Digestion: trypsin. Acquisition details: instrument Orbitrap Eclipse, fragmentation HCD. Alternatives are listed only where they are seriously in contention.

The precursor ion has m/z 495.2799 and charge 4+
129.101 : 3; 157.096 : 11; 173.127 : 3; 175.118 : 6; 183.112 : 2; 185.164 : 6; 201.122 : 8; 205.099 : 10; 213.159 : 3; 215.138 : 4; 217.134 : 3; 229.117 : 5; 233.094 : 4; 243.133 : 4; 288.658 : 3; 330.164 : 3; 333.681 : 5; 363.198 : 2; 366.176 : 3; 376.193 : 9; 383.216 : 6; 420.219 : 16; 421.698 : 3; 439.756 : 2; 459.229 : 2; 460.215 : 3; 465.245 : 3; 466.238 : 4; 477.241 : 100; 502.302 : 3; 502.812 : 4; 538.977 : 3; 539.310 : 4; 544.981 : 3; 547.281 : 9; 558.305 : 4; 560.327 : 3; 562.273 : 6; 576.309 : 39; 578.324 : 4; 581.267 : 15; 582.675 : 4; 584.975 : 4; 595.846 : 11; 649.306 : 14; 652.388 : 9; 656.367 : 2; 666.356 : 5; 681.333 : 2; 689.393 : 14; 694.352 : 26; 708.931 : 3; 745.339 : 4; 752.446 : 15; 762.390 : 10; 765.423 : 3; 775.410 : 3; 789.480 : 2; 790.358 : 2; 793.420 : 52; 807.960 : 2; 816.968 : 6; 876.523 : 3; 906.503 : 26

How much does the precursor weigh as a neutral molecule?
A neutral mass of 1977.090 Da follows from (m/z − 1.00728) × 4.

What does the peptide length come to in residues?
Residue count: 18.

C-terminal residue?
It is arginine (R).

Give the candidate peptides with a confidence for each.
1) TMLESLIADKSGSKKTLR (99%)

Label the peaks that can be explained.
ion	m/z
y1 +R	175.118
y8	876.523
y9^2 +K	502.812
y10^2 +D	560.327
y11^2 +A	595.846
y12^2 +I	652.388
y13^2 +L	708.931
y14^2 +S	752.446
y15^2 +E	816.968
y15^3	544.981
y16^3 +L	582.675
b2 +TM	233.094
y15-H2O^2	807.960
a2	205.099
Probably co-isolated: EVISWGSGR [z=2] - b2 229.117, y4 376.193, y5 562.273, y6 649.306, y7 762.390